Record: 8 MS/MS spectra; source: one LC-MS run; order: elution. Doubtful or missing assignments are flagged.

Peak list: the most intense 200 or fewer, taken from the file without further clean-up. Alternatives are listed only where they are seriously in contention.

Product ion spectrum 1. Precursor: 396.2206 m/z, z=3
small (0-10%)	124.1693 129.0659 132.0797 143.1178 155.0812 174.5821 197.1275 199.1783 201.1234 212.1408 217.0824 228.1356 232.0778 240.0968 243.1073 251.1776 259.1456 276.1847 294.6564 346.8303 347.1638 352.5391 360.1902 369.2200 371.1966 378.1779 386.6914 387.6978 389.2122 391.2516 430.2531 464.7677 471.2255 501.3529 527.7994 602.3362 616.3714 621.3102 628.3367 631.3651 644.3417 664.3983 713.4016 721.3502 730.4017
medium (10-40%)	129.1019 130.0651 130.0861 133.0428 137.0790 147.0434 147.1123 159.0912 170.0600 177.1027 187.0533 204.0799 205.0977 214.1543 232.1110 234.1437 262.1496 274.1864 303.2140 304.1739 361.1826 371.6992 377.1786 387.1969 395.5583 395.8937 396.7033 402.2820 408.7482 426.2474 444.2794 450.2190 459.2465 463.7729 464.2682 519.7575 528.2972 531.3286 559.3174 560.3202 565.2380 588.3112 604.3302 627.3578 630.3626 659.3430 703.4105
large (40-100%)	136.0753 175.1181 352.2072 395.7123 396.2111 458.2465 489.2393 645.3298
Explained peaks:
352.21  y6(2+)
175.12  y1
464.27  y8-17(2+)
703.41  y6
463.77  y8-18(2+)
528.30  y9-17(2+)
402.28  y3
408.75  y7(2+)
303.21  y2
251.18  y4(2+)
464.77  y8-17(2+) iso1
501.35  y4
616.37  y5
527.80  y9-18(2+)
243.11  b3
First choice: GGQQISDVVKR
Match confidence: 99%
Close rivals: none close
Intensity explained: 18%
Another precursor seems to contribute: FGVQADR (2+, m/z 396.70): b2 205.10, y3 361.18, y4 489.24, y5 588.31, y6 645.33

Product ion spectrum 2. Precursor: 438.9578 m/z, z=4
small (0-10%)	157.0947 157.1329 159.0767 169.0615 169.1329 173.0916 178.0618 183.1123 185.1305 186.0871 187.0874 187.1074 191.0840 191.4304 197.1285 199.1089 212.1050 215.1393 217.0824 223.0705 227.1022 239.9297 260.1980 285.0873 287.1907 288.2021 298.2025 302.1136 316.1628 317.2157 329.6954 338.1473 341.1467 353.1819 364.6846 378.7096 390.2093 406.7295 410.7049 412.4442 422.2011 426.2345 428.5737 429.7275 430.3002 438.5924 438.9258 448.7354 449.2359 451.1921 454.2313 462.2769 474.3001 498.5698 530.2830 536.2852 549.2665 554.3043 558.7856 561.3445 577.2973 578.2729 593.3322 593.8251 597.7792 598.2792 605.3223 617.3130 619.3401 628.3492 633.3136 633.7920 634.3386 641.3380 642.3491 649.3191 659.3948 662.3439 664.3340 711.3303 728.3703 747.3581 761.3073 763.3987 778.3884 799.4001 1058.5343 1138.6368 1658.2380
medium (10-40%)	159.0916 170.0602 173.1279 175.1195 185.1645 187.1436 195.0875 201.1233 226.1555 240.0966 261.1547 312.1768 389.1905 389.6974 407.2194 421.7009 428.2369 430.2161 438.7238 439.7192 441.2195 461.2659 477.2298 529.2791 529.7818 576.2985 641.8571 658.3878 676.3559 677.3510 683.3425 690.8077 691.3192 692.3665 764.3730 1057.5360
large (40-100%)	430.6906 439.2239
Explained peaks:
175.12  y1
441.22  y3
690.81  y12(2+)
312.18  y2
641.34  y5
159.08  b2
597.78  y10(2+)
554.30  y4
536.29  y4-18
598.28  y10(2+) iso1
212.11  y3-18(2+)
498.57  y13(3+)
799.40  y7
747.36  y13(2+)
364.68  y6(2+)
728.37  y6
711.33  y6-17
First choice: ASTLDAHEEASSIEHR
Match confidence: 90%
Close rivals: none close
Intensity explained: 11%

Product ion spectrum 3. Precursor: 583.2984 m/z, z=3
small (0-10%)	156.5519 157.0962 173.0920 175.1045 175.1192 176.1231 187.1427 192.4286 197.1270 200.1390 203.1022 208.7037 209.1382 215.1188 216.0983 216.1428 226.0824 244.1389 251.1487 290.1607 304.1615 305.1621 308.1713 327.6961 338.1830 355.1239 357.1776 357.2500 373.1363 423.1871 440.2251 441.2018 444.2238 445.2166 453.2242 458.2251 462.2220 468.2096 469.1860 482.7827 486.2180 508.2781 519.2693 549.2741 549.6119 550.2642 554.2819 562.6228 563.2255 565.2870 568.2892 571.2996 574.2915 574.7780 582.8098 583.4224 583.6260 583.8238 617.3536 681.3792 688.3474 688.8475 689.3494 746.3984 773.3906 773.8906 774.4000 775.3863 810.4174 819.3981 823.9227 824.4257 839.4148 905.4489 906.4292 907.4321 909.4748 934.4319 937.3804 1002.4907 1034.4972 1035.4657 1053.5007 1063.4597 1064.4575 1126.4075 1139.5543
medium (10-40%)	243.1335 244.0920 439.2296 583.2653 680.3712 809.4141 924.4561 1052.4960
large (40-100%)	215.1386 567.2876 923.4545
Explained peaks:
773.39  y13(2+)
823.92  y14(2+)
203.10  b2
688.35  y11(2+)
1139.55  y9
746.40  y6
773.89  y13(2+) iso1
909.47  y7
175.10  a2
824.43  y14(2+) iso1
688.85  y11(2+) iso1
839.41  b8
617.35  y5
549.61  y14(3+)
689.35  y11(2+) iso2
1002.49  b9
First choice: TTGLHVTEYEDNLKK
Match confidence: 90%
Close rivals: none close
Intensity explained: 9%

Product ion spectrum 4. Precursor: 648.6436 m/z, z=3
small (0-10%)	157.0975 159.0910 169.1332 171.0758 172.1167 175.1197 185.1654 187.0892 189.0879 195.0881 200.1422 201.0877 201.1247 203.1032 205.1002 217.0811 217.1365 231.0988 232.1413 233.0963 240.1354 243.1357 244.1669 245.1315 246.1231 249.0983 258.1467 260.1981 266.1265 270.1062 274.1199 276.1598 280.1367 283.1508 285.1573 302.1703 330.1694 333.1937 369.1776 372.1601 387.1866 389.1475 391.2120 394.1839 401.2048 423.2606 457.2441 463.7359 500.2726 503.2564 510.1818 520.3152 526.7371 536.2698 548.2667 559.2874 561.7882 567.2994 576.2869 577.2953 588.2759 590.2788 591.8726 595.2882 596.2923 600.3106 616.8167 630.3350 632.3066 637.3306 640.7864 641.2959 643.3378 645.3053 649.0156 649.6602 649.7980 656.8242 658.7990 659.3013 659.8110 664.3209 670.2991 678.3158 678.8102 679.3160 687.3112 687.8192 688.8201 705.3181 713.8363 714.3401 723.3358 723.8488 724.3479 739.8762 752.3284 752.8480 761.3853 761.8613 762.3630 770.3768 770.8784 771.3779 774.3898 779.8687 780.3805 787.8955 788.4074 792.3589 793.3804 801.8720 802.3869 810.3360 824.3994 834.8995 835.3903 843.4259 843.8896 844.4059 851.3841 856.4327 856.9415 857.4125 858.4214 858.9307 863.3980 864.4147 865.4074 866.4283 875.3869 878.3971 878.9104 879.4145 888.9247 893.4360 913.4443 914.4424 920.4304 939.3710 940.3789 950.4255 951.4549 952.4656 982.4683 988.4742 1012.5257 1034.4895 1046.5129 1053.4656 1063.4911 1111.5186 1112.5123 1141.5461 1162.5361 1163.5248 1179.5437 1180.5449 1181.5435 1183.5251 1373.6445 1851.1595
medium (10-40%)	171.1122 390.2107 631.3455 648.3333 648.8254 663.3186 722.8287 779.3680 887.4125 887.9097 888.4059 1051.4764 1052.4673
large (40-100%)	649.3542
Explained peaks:
779.37  y12(2+)
1179.54  y9
779.87  y12(2+) iso1
1180.54  y9 iso1
843.89  y13(2+)
258.15  b2
203.10  y3(2+)
713.84  b11(2+)
770.88  y12-17(2+)
1162.54  y9-17
834.90  b13(2+)
387.19  b3
771.38  y12-17(2+) iso1
240.14  b2-18
1181.54  y9 iso2
678.32  y5
788.41  y6-18
770.38  b12(2+)
835.39  y13-17(2+)
705.32  b11-17(2+)
500.27  y4-18
714.34  b11(2+) iso1
920.43  y7-17
762.36  b12-17(2+) iso1
761.39  b12-18(2+)
637.33  b5
369.18  b3-18
645.31  y10-18(2+)
761.86  b12-17(2+)
590.28  y9(2+)
276.16  y2
First choice: EKEHLQNQMKC(cam)LEEK
Match confidence: 45%
Close rivals: none close

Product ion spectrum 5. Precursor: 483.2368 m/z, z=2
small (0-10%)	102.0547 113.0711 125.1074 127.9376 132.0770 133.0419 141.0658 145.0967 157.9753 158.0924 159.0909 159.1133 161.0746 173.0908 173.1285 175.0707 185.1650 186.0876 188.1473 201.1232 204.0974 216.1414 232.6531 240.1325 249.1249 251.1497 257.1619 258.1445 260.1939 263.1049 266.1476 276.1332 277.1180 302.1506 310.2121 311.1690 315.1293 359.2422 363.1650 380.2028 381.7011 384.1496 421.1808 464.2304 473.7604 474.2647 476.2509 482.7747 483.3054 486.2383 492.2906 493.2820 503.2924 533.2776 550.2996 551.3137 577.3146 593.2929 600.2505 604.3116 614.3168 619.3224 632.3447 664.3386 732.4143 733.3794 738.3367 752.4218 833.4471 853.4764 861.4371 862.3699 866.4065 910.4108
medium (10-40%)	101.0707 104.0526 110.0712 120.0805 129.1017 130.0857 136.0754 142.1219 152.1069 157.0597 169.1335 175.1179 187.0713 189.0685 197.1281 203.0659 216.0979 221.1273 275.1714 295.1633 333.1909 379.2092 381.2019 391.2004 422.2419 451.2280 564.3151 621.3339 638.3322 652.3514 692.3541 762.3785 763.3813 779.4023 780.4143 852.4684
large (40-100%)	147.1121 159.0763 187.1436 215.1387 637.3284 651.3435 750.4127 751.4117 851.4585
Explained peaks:
651.34  y5
159.08  a2
101.07  Q immonium
451.23  y3
120.08  F immonium
779.40  y6
381.20  y6-18(2+)
175.12  y1
187.07  b2
762.38  y6-17
763.38  y6-17 iso1
652.35  y5 iso1
564.32  y4
102.05  E immonium
381.70  y6-18(2+) iso1
384.15  b4-18
315.13  b3
158.09  y1-17
First choice: DAQSIFER
Match confidence: 95%
Close rivals: none close
Intensity explained: 22%

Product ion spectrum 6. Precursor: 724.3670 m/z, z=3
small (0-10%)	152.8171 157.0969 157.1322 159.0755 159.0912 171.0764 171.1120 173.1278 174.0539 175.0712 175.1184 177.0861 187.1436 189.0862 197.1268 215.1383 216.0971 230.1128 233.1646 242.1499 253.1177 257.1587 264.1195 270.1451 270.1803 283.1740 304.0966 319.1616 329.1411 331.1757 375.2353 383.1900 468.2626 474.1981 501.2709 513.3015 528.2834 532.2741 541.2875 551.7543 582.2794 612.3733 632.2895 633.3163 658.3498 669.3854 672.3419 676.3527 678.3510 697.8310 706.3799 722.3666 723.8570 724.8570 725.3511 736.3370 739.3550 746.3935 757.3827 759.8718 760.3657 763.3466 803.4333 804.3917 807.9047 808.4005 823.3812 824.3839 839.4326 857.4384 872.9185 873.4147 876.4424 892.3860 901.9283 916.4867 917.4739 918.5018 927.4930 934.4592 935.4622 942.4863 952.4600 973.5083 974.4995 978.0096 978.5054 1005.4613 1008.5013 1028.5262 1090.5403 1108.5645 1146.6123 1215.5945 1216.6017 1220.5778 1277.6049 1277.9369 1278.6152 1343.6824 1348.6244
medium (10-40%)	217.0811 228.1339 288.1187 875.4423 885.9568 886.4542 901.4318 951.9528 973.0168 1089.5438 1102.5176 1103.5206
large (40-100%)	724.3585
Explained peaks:
1102.52  y10
885.96  y17(2+)
288.12  b3
217.08  b2
886.45  y17(2+) iso1
1103.52  y10 iso1
189.09  a2
1215.59  y11
807.90  y15(2+)
857.44  y16(2+)
808.40  y15(2+) iso1
942.49  y18(2+)
978.01  y19(2+)
978.51  y19(2+) iso1
1005.46  y9
551.75  y10(2+)
892.39  y8
242.15  int ALG
1343.68  y12
319.16  y3
763.35  y7
1216.60  y11 iso1
329.14  int GVGD
632.29  y6
270.18  int LGV
672.34  y12(2+)
383.19  b4-18
First choice: SEALGVGDVKLPLEMNAQGDK
Match confidence: 99%
Close rivals: none close
Intensity explained: 26%
Another precursor seems to contribute: VAGMDVELTVEER (2+, m/z 724.36): b2 171.11, y1 175.12, b3 228.13, b5 474.20, y5 633.32, y6 746.39, y7 875.44, y10 1220.58, y12 1348.62

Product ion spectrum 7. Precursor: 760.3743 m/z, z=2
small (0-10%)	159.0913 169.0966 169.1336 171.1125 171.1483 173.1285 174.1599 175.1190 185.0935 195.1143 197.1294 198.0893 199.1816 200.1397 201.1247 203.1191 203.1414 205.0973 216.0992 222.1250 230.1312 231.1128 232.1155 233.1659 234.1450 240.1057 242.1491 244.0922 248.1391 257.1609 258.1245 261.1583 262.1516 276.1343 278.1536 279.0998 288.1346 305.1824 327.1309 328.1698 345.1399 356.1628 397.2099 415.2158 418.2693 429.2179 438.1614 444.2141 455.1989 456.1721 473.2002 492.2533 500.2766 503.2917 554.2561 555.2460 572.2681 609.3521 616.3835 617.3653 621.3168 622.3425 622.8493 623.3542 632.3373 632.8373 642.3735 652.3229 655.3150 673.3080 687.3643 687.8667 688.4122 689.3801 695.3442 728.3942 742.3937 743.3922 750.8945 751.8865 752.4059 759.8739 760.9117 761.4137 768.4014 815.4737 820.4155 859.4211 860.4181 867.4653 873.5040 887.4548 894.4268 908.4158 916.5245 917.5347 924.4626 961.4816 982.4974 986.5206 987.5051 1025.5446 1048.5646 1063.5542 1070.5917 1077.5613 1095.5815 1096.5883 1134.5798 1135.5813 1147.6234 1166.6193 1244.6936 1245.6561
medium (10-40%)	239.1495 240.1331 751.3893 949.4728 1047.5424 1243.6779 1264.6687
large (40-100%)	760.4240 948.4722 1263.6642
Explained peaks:
948.47  y7
949.47  y7 iso1
1047.54  y8
621.32  y4
175.12  y1
345.14  b3
327.13  b3-18
244.09  b2
456.17  b4-17
216.10  a2
554.26  b5-18
159.09  W immonium
473.20  b4
572.27  b5
555.25  b5-17
328.17  int VPM
First choice: QDTQVPMVPYWR
Match confidence: 90%
Close rivals: none close
Intensity explained: 18%

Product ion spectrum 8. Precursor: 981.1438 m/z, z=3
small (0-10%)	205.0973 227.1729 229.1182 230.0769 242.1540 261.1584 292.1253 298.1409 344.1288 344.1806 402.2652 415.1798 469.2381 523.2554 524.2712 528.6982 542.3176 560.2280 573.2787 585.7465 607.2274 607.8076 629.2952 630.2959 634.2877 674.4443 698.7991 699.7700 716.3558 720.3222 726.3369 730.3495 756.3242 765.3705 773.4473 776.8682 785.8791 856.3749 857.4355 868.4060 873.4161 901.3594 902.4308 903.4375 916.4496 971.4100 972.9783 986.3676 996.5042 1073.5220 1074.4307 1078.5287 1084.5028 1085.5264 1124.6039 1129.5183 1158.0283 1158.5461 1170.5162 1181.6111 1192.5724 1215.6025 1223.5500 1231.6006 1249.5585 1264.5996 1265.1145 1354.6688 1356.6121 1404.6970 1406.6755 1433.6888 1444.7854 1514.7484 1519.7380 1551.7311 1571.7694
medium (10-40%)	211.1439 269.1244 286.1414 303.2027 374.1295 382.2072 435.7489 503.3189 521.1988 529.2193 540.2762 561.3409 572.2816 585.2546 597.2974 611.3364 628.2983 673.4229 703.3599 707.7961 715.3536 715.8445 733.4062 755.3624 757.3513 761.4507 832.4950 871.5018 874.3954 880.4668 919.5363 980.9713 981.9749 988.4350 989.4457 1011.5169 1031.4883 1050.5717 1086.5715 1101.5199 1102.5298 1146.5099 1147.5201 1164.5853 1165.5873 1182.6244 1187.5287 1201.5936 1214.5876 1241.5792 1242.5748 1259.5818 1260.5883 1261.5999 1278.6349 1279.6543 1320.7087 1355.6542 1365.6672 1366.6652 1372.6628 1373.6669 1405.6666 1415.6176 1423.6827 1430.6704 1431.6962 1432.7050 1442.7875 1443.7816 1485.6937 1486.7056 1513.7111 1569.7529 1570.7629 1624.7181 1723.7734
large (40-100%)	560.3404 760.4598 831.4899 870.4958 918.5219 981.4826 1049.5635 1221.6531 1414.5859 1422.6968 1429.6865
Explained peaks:
918.52  y10
560.34  y6
760.46  y8
1422.70  y15
831.49  y9
1049.56  y11
1146.51  b11
1259.58  b12
303.20  y3
1260.59  b12 iso1
1372.66  b13
673.42  y7
1278.63  y13
1164.59  y12
1050.57  y11 iso1
540.28  b6
1405.67  y15-17
1242.57  b12-17
561.34  y6 iso1
1570.76  y16 iso1
832.50  y9 iso1
1569.75  y16
1201.59  y23(2+)
374.13  int GSND
1165.59  y12 iso1
1365.67  y14
1147.52  b11 iso1
1366.67  y14 iso1
269.12  int PGN
1355.65  b13-17
1241.58  b12-18
1373.67  b13 iso1
1031.49  b10
1261.60  b12 iso2
382.21  int PGNL
503.32  y5
755.36  b8
597.30  int PGNLSQ
469.24  int PGNLS
776.87  y16-17(2+)
902.43  b9
523.26  b6-17
402.27  y4
1551.73  y16-18
1519.74  b14
1571.77  y16 iso2
903.44  b9 iso1
1354.67  b13-18
1231.60  a12
1406.68  y15-17 iso1
1404.70  y15-18
1192.57  y23-18(2+)
1085.53  y21-17(2+)
First choice: ASPGNLSQFEDILFGSNDMSASIGTVGVK
Match confidence: 99%
Close rivals: none close
Intensity explained: 39%

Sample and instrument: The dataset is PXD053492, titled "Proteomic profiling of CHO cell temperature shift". The sample comes from Cricetulus griseus. Sample conditions: strain: CHO-K1 (monoclonal antibody producing); material: cells; medium: SFM-II; treatment: temperature shift to 31 °C. Peptides were generated by digestion with trypsin. Instrument: Orbitrap Eclipse; fragmentation: HCD.